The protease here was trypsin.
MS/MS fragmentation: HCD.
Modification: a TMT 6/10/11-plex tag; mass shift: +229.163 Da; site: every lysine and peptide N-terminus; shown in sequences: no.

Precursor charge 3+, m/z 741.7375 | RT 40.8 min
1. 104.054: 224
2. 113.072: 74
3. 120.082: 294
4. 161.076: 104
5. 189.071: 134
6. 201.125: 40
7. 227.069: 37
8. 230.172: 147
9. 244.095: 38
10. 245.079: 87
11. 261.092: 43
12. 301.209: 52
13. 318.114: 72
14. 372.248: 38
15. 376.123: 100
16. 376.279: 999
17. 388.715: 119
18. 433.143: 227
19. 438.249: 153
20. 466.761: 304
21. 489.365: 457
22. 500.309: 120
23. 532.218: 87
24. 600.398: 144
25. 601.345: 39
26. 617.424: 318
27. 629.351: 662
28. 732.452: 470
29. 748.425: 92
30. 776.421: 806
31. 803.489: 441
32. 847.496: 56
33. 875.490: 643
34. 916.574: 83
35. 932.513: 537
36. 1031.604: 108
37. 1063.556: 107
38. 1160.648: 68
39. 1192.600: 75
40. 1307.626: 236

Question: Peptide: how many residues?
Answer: 17 amino acid residues.

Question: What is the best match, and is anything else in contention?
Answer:
- AAGAEFVGMEDLADQIK, probability 0.99

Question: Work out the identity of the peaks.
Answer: 104.054 -> imm(M), 120.082 -> imm(F), 161.076 -> int(GM-CO), 189.071 -> int(GM), 227.069 -> int(ED-H2O), 230.172 -> whole tag, 244.095 -> int(DQ), 245.079 -> int(ED), 261.092 -> int(ME), 301.209 -> b1, 318.114 -> int(GME), 372.248 -> b2, 376.123 -> int(MED), 376.279 -> y1, 433.143 -> int(GMED), 489.365 -> y2, 500.309 -> b4, 600.398 -> y3-NH3, 617.424 -> y3, 629.351 -> b5, 732.452 -> y4, 748.425 -> a6, 776.421 -> b6, 803.489 -> y5, 847.496 -> a7, 875.490 -> b7, 916.574 -> y6, 932.513 -> b8, 1031.604 -> y7, 1063.556 -> b9, 1160.648 -> y8, 1192.600 -> b10, 1307.626 -> b11